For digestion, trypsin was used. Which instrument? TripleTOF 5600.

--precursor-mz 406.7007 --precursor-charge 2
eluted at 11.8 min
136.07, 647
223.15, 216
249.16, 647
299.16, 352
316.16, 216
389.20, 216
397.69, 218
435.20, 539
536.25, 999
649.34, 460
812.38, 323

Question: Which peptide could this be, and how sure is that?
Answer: {"YLTGC[Carbamidomethyl]AK": "near certain"}

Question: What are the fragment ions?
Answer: 435.20 -> y4, 536.25 -> y5, 649.34 -> y6, 249.16 -> a2, 136.07 -> imm Y

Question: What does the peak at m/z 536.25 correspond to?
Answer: The ion at m/z 536.25 is y5, corresponding to the last 5 residues (TGCAK), charge 1+.

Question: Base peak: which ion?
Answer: Ion y5 is the peak at m/z 536.25: the last 5 residues (TGCAK), charge 1+.

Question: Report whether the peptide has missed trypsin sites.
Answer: There are none.

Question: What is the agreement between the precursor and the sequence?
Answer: With a calculated m/z of 406.7022, the error comes to -3.7 ppm.